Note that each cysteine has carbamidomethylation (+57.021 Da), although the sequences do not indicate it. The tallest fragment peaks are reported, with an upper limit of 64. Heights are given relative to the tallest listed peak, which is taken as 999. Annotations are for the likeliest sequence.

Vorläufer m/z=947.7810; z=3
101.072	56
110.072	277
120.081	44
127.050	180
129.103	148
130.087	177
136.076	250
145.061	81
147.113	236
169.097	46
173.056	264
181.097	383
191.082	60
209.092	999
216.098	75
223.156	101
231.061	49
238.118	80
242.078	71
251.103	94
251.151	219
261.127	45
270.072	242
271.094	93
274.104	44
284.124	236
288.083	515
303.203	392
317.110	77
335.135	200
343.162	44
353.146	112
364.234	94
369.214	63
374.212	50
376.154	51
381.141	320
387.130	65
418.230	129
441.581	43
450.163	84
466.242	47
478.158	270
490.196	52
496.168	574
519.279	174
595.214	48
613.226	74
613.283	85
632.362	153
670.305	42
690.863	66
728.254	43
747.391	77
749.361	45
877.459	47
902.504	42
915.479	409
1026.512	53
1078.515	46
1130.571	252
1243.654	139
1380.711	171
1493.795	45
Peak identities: 209.09 b2; 496.17 b5; 288.08 internal GDD; 915.48 y9; 303.20 y3; 181.10 a2; 381.14 b4; 110.07 imm(H); 478.16 b5-H2O; 173.06 internal GD; 1130.57 y11; 136.08 imm(Y); 284.12 internal PAD; 147.11 y1; 251.15 internal LH; 130.09 y1-NH3; 519.28 y5; 1380.71 y13; 632.36 y6; 129.10 y1-H2O; 1243.65 y12; 418.23 y4; 353.15 a4; 223.16 internal LH-CO; 364.23 internal LLH; 251.10 internal YS; 613.28 internal PADITD; 145.06 internal GD-CO; 238.12 a3; 317.11 internal SND; 747.39 y7; 216.10 internal SQ; 690.86 y13 2+; 191.08 b2-H2O; 101.07 imm(Q); 1026.51 y10-NH3; 490.20 internal NDLM[Oxidation]; 376.15 internal DLM[Oxidation]; 374.21 internal LM[Oxidation]L; 231.06 internal DD; 466.24 internal HLSQ; 877.46 y16 2+; 169.10 internal PA; 261.13 internal LM[Oxidation]; 1493.80 y14; 343.16 internal NDL; 274.10 internal TDG; 728.25 b7-H2O
Proposed sequence: [Gln->pyro-Glu]-QPGDDYSNDLM[Oxidation]LLHLSQPADITDGVK (99%)
Elemental formula: C122H189N31O45S
Cleavages seen: 15 of 25
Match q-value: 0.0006
Observed mass: 2840.321 Da
Order taken from the database: Q1-P2, G3-D4, Y6-L10, M11-L12, S16-Q17, P18-A19, G24-V25

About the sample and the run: Sample species: Rattus norvegicus. Sample details: method: nanoLC-MS/MS, data-dependent acquisition, label-free. Peptides were generated by digestion with trypsin.